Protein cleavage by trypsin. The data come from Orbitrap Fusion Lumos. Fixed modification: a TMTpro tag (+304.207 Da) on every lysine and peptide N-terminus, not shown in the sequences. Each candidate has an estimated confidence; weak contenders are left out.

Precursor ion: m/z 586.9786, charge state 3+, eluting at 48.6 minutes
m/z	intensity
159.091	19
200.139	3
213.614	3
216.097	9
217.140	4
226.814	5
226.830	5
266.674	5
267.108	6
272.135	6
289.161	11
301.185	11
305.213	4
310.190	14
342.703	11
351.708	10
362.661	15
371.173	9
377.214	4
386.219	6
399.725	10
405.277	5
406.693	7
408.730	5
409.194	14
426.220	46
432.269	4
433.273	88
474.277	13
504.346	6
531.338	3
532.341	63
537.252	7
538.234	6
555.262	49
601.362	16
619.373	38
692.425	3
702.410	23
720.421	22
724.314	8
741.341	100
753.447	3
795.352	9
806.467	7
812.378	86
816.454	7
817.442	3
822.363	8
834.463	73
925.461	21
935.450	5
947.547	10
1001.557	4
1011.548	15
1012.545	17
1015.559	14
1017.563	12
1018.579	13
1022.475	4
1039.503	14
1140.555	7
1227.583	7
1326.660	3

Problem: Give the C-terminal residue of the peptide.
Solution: Arginine, i.e. R.

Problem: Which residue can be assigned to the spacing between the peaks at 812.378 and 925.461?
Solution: gap=113.083; residue=leucine or isoleucine (L/I); residue mass=113.084

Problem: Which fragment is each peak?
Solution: 741.341 = y5; 433.273 = b1; 812.378 = y6; 834.463 = b5; 532.341 = b2; 555.262 = y4; 426.220 = y3; 619.373 = b3; 702.410 = b4-H2O; 720.421 = b4; 925.461 = y7; 159.091 = Imm-W; 601.362 = b3-H2O; 362.661 = y5-NH3^2+; 1039.503 = y8; 409.194 = y3-NH3; 1018.579 = b7; 289.161 = y2; 947.547 = b6; 216.097 = internal-TN; 795.352 = y6-NH3; 371.173 = y5^2+; 724.314 = y5-NH3; 1227.583 = y10; 406.693 = y6^2+; 806.467 = a5; 1140.555 = y9; 816.454 = b5-H2O; 537.252 = y4-H2O; 504.346 = a2; 267.108 = internal-EH; 538.234 = y4-NH3; 272.135 = y2-NH3; 405.277 = a1; 305.213 = tag ion; 1022.475 = y8-NH3; 1001.557 = b7-NH3; 213.614 = y3^2+; 1326.660 = y11; 692.425 = a4; 817.442 = b5-NH3

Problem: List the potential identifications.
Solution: QVSTNLAWEHNR
ID confidence: 99%
Alternative assignments: nothing close